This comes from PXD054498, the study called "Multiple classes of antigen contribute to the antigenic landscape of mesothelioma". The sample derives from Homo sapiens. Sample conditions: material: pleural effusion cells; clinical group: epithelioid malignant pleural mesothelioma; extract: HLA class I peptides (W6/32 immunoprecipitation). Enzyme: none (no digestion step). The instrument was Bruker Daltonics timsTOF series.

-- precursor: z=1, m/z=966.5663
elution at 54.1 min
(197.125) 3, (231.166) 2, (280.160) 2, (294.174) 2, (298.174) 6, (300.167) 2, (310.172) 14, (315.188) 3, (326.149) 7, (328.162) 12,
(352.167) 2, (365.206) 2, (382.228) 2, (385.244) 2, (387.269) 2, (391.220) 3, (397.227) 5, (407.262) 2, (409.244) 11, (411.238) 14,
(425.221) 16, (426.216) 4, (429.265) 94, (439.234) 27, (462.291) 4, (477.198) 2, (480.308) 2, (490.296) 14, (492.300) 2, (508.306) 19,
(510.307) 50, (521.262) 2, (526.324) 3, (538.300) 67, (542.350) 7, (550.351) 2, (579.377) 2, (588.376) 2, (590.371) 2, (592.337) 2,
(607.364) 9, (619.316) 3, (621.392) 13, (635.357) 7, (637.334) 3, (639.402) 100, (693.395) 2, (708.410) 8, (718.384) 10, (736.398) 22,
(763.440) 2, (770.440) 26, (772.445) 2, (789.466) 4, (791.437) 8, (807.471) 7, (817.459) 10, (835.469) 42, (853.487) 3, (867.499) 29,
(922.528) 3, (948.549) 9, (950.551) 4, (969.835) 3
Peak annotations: 231.166 = y2 +VL | 429.265 = y4 +PT | 542.350 = y5 +L | 639.402 = y6 +P | 770.440 = y7 +M | 867.499 = y8 +P | 197.125 = b2 +VP | 328.162 = b3 +M | 425.221 = b4 +P | 538.300 = b5 +L | 635.357 = b6 +P | 736.398 = b7 +T | 835.469 = b8 +V | 621.392 = y6-H2O | 718.384 = b7-H2O | 817.459 = b8-H2O | 300.167 = a3 | 397.227 = a4 | 510.307 = a5 | 607.364 = a6 | 708.410 = a7 | 807.471 = a8 | 948.549 = prec-H2O | 280.160 = internal-PTV-H2O | 298.174 = internal-PTV | 326.149 = internal-PMP | 409.244 = internal-PLPT | 439.234 = internal-PMPL | 508.306 = internal-PLPTV | 637.334 = internal-PMPLPT
Assignment: VPMPLPTVL - high, 99%
Elemental formula: C46H79N9O11S
Calculated monoisotopic mass: 965.5620 Da
Error: -3.1 ppm
Explained intensity: 83%
Bond coverage: 8 of 8
Protein match: DmX-like protein 2 (DMXL2, Q8TDJ6)
Location: 482-490
Organism: Homo sapiens
Precursor neutral mass: 965.559 Da
Stretches of unproven order: none